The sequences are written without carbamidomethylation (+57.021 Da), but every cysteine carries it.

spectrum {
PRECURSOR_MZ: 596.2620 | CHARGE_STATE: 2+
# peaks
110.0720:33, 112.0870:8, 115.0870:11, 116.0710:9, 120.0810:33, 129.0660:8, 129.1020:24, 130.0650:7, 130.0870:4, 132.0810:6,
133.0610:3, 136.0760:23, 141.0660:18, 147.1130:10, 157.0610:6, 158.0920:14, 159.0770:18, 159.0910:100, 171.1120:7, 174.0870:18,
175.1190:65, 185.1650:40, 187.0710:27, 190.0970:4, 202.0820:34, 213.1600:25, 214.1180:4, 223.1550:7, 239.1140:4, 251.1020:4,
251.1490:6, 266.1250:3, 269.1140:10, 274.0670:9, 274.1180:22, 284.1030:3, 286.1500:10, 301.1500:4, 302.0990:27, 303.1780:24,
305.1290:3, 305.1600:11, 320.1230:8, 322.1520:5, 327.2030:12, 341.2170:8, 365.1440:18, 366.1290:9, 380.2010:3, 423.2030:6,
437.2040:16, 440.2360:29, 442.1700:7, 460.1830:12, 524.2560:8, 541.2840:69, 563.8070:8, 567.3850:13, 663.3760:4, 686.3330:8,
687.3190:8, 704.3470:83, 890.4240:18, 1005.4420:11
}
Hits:
- ADDWYTHQR	very high, 99%
Theoretical neutral mass: 1190.5105 Da; Intensity explained: 56%; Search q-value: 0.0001
Explained peaks: y1 = 175.12, y2 = 303.18, y3 = 440.24, y4 = 541.28, y5 = 704.35, y6 = 890.42, b2 = 187.07, b3 = 302.10, y1-NH3 = 158.09, y2-NH3 = 286.15, y4-NH3 = 524.26, y5-H2O = 686.33, y5-NH3 = 687.32, y6-NH3²⁺ = 437.20, a2 = 159.08, int TH = 239.11, int HQ = 266.13, H immonium = 110.07, R-NH3 immonium = 112.09, Y immonium = 136.08, W immonium = 159.09

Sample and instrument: Origin (species): Neurospora crassa. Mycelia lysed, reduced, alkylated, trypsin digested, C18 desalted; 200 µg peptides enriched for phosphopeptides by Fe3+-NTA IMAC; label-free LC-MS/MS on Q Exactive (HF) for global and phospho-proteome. The sample: strain: FGSC 2489; genotype: wild type; medium: Vogel's salts, pre-grown on 2% sucrose; treatment: glucomannodextrins; dose: 2 mM; time: 2 minute. Protease used: trypsin.